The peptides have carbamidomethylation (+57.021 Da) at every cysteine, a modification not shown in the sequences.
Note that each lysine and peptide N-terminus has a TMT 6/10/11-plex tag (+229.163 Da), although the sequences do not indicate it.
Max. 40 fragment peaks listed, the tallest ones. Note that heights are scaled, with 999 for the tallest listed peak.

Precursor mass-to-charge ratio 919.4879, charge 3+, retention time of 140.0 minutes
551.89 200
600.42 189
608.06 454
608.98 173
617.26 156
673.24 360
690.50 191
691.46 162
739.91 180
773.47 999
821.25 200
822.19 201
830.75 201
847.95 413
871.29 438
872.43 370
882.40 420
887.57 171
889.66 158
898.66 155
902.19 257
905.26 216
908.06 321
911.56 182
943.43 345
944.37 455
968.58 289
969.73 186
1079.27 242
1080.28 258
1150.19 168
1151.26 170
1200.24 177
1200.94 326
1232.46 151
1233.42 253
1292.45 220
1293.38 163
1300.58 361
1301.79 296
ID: QLEAAEPEDAELTFGSGRPQLLR [90%]
Formula: C117[13C]4H195N32[15N]O40 | Monoisotopic mass: 2755.4344 Da | Mass error: +2.7 ppm | Matched intensity: 24% | From protein: KN motif and ankyrin repeat domain-containing protein 4 (KANK4, Q5T7N3) | Measured neutral mass: 2755.442 Da
Annotated peaks:
600.42,b3+
673.24,y12++
830.75,y15++
871.29,b6+
887.57,b14++
943.43,y17++
968.58,b7+
969.73,b7+ isotope
1079.27,y20++
1200.24,y22++

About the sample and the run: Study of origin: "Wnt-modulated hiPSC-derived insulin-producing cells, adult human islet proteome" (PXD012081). Sample organism: Homo sapiens. Conditions of this sample: run type: fraction series; material: hiPSC-derived pancreatic endocrine cells and adult pancreatic islets (mixed in TMT pool); extract: basic pH reversed-phase peptide fraction. Proteolysis was carried out with trypsin. Fragmentation: CID; instrument: Orbitrap Fusion. Fragment m/z values are accurate only to about 0.5.